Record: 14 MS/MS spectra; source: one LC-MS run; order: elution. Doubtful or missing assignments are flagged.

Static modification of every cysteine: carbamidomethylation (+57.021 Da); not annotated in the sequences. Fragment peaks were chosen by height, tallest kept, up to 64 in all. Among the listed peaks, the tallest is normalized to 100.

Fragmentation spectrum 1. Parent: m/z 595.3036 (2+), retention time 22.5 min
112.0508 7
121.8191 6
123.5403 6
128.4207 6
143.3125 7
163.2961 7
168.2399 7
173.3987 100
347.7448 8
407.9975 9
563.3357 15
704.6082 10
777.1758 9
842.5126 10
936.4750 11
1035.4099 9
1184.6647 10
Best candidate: unidentified

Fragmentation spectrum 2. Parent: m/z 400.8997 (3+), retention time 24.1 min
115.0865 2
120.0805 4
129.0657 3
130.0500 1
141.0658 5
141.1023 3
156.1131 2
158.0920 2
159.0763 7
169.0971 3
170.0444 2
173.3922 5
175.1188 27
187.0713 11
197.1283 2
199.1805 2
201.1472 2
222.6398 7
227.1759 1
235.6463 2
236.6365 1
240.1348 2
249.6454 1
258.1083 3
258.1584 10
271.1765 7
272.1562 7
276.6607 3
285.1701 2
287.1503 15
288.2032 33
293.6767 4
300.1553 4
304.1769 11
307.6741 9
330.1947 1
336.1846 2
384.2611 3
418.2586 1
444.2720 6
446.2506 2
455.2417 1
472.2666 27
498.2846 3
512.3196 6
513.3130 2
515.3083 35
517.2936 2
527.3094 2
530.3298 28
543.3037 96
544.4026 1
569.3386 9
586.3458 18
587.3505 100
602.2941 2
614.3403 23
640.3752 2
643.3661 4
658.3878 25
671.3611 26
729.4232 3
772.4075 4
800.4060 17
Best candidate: FRPAAAGEIIR (prob. 99%)
Labelled peaks:
115.0865 2 none
120.0805 4 immonium F
129.0657 3 internal AG
130.0500 1 none
141.0658 5 none
141.1023 3 internal PA-CO
156.1131 2 none
158.0920 2 y1-NH3+
159.0763 7 internal GE-CO
169.0971 3 internal PA
170.0444 2 none
173.3922 5 none
175.1188 27 y1+
187.0713 11 internal GE
197.1283 2 none
199.1805 2 internal II-CO
201.1472 2 y3++
222.6398 7 none
227.1759 1 internal II
235.6463 2 none
236.6365 1 b4++
240.1348 2 internal PAA
249.6454 1 none
258.1083 3 internal AGE
258.1584 10 none
271.1765 7 y2-NH3+
272.1562 7 b5++
276.6607 3 none
285.1701 2 y5-H2O++
287.1503 15 b2-NH3+
288.2032 33 y2+
293.6767 4 none
300.1553 4 internal GEI
304.1769 11 b2+
307.6741 9 b6++
330.1947 1 none
336.1846 2 b7++
384.2611 3 y3-NH3+
418.2586 1 none
444.2720 6 a4+
446.2506 2 none
455.2417 1 b4-NH3+
472.2666 27 b4+
498.2846 3 none
512.3196 6 y4-H2O+
513.3130 2 none
515.3083 35 a5+
517.2936 2 none
527.3094 2 y10++
530.3298 28 y4+
543.3037 96 b5+
544.4026 1 none
569.3386 9 y5-H2O+
586.3458 18 a6+
587.3505 100 y5+
602.2941 2 none
614.3403 23 b6+
640.3752 2 y6-H2O+
643.3661 4 a7+
658.3878 25 y6+
671.3611 26 b7+
729.4232 3 y7+
772.4075 4 a8+
800.4060 17 b8+

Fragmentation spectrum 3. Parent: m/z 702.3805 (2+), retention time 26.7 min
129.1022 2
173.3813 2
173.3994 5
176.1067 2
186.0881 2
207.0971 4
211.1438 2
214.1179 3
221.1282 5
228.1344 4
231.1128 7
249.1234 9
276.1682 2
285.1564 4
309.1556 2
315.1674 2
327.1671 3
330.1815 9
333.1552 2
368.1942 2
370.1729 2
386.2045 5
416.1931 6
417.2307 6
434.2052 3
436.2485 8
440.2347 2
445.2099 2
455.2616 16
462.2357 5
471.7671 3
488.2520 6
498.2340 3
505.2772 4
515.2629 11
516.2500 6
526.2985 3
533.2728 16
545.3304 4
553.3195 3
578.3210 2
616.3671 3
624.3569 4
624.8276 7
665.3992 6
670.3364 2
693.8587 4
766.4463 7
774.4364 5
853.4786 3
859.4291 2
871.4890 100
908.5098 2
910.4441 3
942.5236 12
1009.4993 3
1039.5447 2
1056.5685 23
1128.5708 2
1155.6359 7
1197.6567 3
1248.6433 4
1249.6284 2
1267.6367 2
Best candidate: unassigned

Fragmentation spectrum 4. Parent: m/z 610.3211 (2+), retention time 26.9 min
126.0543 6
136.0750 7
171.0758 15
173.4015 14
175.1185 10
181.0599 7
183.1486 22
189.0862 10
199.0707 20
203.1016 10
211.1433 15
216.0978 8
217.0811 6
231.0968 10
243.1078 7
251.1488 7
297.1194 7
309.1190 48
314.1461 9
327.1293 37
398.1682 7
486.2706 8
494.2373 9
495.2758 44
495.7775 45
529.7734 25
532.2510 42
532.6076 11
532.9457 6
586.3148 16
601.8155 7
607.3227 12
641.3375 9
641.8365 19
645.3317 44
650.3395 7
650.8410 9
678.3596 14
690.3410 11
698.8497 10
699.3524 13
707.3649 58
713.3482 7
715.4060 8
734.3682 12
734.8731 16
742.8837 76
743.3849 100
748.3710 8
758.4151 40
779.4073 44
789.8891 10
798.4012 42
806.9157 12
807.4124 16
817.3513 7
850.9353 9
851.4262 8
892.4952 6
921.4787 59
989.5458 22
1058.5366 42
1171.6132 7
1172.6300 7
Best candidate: TEPITAITM(ox)AR (prob. 98%)
Labelled peaks:
126.0543 6 none
136.0750 7 none
171.0758 15 none
173.4015 14 none
175.1185 10 y1+
181.0599 7 none
183.1486 22 none
189.0862 10 none
199.0707 20 none
203.1016 10 a2+
211.1433 15 none
216.0978 8 none
217.0811 6 none
231.0968 10 b2+
243.1078 7 none
251.1488 7 none
297.1194 7 none
309.1190 48 none
314.1461 9 none
327.1293 37 none
398.1682 7 none
486.2706 8 y9-H2O++
494.2373 9 y4+
495.2758 44 y9++
495.7775 45 y9++ iso1
529.7734 25 none
532.2510 42 none
532.6076 11 none
532.9457 6 none
586.3148 16 none
601.8155 7 none
607.3227 12 y5+
641.3375 9 none
641.8365 19 none
645.3317 44 none
650.3395 7 none
650.8410 9 none
678.3596 14 y6+
690.3410 11 none
698.8497 10 none
699.3524 13 none
707.3649 58 none
713.3482 7 none
715.4060 8 y7-CH4SO+
734.3682 12 none
734.8731 16 none
742.8837 76 none
743.3849 100 none
748.3710 8 none
758.4151 40 none
779.4073 44 y7+
789.8891 10 none
798.4012 42 none
806.9157 12 none
807.4124 16 none
817.3513 7 none
850.9353 9 none
851.4262 8 none
892.4952 6 y8+
921.4787 59 none
989.5458 22 y9+
1058.5366 42 none
1171.6132 7 none
1172.6300 7 none

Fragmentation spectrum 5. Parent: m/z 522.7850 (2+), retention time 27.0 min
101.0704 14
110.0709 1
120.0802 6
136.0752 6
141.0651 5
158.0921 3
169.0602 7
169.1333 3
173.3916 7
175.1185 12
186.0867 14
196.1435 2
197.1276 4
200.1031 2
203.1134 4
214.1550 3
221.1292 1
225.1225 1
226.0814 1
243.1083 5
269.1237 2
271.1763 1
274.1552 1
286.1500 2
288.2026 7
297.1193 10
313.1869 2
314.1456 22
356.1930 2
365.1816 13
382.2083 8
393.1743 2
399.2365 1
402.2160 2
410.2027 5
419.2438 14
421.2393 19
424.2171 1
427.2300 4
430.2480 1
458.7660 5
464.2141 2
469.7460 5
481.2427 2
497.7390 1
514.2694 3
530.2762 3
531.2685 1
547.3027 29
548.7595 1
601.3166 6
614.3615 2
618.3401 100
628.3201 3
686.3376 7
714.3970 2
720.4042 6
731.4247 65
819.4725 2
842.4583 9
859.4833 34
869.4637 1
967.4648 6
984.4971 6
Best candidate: ANQLAQMIR (prob. 99%)
Labelled peaks:
101.0704 14 immonium Q
110.0709 1 none
120.0802 6 none
136.0752 6 none
141.0651 5 none
158.0921 3 a2+
169.0602 7 b2-NH3+
169.1333 3 none
173.3916 7 none
175.1185 12 y1+
186.0867 14 b2+
196.1435 2 none
197.1276 4 none
200.1031 2 internal AQ
203.1134 4 none
214.1550 3 none
221.1292 1 none
225.1225 1 none
226.0814 1 none
243.1083 5 internal NQ
269.1237 2 none
271.1763 1 y2-NH3+
274.1552 1 y4++
286.1500 2 a3+
288.2026 7 y2+
297.1193 10 b3-NH3+
313.1869 2 internal QLA
314.1456 22 b3+
356.1930 2 internal NQL
365.1816 13 none
382.2083 8 none
393.1743 2 none
399.2365 1 a4+
402.2160 2 y3-NH3+
410.2027 5 b4-NH3+
419.2438 14 y3+
421.2393 19 none
424.2171 1 none
427.2300 4 b4+
430.2480 1 y7++
458.7660 5 none
464.2141 2 none
469.7460 5 none
481.2427 2 b5-NH3+
497.7390 1 none
514.2694 3 precursor-NH3++
530.2762 3 y4-NH3+
531.2685 1 none
547.3027 29 y4+
548.7595 1 none
601.3166 6 y5-NH3+
614.3615 2 none
618.3401 100 y5+
628.3201 3 none
686.3376 7 none
714.3970 2 y6-NH3+
720.4042 6 none
731.4247 65 y6+
819.4725 2 none
842.4583 9 y7-NH3+
859.4833 34 y7+
869.4637 1 none
967.4648 6 none
984.4971 6 none

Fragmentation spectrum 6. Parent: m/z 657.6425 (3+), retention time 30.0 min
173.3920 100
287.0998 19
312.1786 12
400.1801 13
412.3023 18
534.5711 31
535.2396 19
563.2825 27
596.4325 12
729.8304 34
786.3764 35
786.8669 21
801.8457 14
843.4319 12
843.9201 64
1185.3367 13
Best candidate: NDGLIYFDLHGGANGDHR (prob. 60%)
Labelled peaks:
173.3920 100 none
287.0998 19 b3+
312.1786 12 y2+
400.1801 13 b4+
412.3023 18 none
534.5711 31 none
535.2396 19 none
563.2825 27 none
596.4325 12 none
729.8304 34 y13++
786.3764 35 y14++
786.8669 21 none
801.8457 14 none
843.4319 12 none
843.9201 64 none
1185.3367 13 none

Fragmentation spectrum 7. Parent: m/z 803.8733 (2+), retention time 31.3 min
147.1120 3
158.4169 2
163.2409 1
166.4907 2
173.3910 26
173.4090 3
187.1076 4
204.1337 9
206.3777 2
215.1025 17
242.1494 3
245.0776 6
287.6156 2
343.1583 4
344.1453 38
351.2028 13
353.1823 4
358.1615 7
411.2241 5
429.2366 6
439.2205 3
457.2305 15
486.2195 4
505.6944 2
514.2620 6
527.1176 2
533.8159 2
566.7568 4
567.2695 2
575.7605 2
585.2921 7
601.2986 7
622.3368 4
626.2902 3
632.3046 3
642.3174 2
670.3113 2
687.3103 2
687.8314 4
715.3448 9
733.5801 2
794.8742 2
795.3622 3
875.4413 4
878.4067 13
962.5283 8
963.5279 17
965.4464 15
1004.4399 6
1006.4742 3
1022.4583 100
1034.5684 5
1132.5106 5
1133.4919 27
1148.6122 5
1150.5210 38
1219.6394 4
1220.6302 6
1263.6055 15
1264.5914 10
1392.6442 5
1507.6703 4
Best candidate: no confident match

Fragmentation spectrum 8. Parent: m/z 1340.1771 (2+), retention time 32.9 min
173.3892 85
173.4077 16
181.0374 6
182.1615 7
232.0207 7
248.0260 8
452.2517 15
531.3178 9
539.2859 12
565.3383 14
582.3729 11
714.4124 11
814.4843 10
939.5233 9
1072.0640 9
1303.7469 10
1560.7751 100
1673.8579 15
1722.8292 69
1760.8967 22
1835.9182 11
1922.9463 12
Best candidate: not identified

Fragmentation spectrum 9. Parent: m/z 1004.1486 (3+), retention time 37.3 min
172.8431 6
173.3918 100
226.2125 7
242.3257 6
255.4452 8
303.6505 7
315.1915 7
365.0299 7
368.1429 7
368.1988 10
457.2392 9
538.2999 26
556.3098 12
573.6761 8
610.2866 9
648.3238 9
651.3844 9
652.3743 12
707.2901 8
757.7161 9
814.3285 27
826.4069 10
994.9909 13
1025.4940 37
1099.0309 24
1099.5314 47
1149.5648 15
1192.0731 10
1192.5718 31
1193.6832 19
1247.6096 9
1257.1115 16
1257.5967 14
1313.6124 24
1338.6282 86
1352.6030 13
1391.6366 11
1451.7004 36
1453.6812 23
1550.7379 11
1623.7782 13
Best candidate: EVGVNESVFPLWAGDDPDRNVGAANPER (prob. 90%)
Labelled peaks:
172.8431 6 none
173.3918 100 none
226.2125 7 none
242.3257 6 none
255.4452 8 none
303.6505 7 none
315.1915 7 none
365.0299 7 none
368.1429 7 none
368.1988 10 none
457.2392 9 none
538.2999 26 none
556.3098 12 none
573.6761 8 none
610.2866 9 b6-H2O+
648.3238 9 y12++
651.3844 9 none
652.3743 12 none
707.2901 8 none
757.7161 9 none
814.3285 27 none
826.4069 10 none
994.9909 13 none
1025.4940 37 y19++
1099.0309 24 y20++
1099.5314 47 b20++
1149.5648 15 none
1192.0731 10 y22++
1192.5718 31 none
1193.6832 19 none
1247.6096 9 y23-H2O++
1257.1115 16 none
1257.5967 14 none
1313.6124 24 y24++
1338.6282 86 none
1352.6030 13 none
1391.6366 11 y26++
1451.7004 36 none
1453.6812 23 none
1550.7379 11 none
1623.7782 13 none

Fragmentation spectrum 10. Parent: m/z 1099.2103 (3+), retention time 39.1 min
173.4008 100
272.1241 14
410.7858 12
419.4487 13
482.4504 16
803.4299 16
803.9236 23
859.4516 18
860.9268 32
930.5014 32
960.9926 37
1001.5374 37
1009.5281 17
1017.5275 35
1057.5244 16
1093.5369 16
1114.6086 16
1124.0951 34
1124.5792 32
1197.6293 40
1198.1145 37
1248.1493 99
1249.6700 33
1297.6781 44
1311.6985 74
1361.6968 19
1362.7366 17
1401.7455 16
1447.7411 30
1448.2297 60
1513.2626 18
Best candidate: not identified

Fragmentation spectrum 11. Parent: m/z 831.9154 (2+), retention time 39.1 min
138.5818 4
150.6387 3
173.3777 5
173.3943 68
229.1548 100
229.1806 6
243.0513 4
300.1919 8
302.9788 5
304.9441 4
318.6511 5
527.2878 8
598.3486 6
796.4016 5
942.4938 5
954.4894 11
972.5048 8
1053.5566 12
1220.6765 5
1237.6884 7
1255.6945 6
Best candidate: none found

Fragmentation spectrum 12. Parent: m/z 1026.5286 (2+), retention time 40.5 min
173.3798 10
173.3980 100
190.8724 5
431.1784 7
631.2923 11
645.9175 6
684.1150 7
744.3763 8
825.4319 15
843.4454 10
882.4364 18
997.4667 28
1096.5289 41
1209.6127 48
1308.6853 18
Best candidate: SLISDDLVIVDGYSGVSGAGK (prob. 90%)
Labelled peaks:
173.3798 10 none
173.3980 100 none
190.8724 5 none
431.1784 7 internal ISDD
631.2923 11 b6+
645.9175 6 none
684.1150 7 none
744.3763 8 b7+
825.4319 15 b8-H2O+
843.4454 10 b8+
882.4364 18 y10+
997.4667 28 y11+
1096.5289 41 y12+
1209.6127 48 y13+
1308.6853 18 y14+

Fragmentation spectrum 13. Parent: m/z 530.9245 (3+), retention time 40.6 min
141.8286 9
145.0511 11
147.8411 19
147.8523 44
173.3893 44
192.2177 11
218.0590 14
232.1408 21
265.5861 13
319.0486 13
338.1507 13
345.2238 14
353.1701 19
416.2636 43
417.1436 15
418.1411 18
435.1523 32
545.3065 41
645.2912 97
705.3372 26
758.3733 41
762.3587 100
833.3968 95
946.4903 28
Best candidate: not identified

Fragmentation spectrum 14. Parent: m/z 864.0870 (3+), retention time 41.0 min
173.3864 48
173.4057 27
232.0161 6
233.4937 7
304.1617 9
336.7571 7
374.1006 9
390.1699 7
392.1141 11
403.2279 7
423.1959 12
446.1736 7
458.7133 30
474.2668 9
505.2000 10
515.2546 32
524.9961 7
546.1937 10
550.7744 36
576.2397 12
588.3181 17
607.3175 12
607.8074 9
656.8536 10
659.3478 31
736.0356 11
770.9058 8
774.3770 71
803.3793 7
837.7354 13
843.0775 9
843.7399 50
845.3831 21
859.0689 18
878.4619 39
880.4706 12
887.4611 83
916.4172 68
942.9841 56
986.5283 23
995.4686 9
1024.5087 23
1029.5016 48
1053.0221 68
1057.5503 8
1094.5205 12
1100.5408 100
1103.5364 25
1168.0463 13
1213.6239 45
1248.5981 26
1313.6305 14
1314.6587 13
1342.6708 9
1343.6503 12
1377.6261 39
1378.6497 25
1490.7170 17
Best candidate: HFTSSGLDALAIEM(ox)DVLDANAVER (prob. 99%)
Labelled peaks:
173.3864 48 none
173.4057 27 none
232.0161 6 none
233.4937 7 none
304.1617 9 y2+
336.7571 7 none
374.1006 9 internal EM(ox)D-H2O
390.1699 7 internal IEM(ox)
392.1141 11 internal EM(ox)D
403.2279 7 y3+
423.1959 12 b8++
446.1736 7 none
458.7133 30 b9++
474.2668 9 y4+
505.2000 10 internal IEM(ox)D
515.2546 32 b10++
524.9961 7 none
546.1937 10 none
550.7744 36 b11++
576.2397 12 none
588.3181 17 y5+
607.3175 12 b12++
607.8074 9 none
656.8536 10 none
659.3478 31 y6+
736.0356 11 none
770.9058 8 none
774.3770 71 y7+
803.3793 7 none
837.7354 13 none
843.0775 9 none
843.7399 50 none
845.3831 21 b8+
859.0689 18 none
878.4619 39 none
880.4706 12 none
887.4611 83 y8+
916.4172 68 b9+
942.9841 56 none
986.5283 23 y9+
995.4686 9 none
1024.5087 23 none
1029.5016 48 b10+
1053.0221 68 none
1057.5503 8 none
1094.5205 12 b21++
1100.5408 100 b11+
1103.5364 25 none
1168.0463 13 none
1213.6239 45 b12+
1248.5981 26 y11+
1313.6305 14 y12-CH4SO+
1314.6587 13 none
1342.6708 9 b13+
1343.6503 12 none
1377.6261 39 y12+
1378.6497 25 none
1490.7170 17 y13+

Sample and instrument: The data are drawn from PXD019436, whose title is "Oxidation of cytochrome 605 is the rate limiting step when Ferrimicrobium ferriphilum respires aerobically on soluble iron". The sample under study is from Ferrimicrobium acidiphilum DSM 19497. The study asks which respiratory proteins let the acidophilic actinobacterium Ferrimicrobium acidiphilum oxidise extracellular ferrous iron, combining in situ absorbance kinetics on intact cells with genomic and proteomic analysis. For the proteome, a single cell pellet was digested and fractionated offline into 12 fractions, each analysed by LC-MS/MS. Recorded for this sample: run type: fraction series; strain: DSM 19497; material: cells; fraction: basic reverse phase fraction 09. Proteins were proteolysed with trypsin. Tandem mass spectra were obtained on Orbitrap Fusion by means of HCD fragmentation.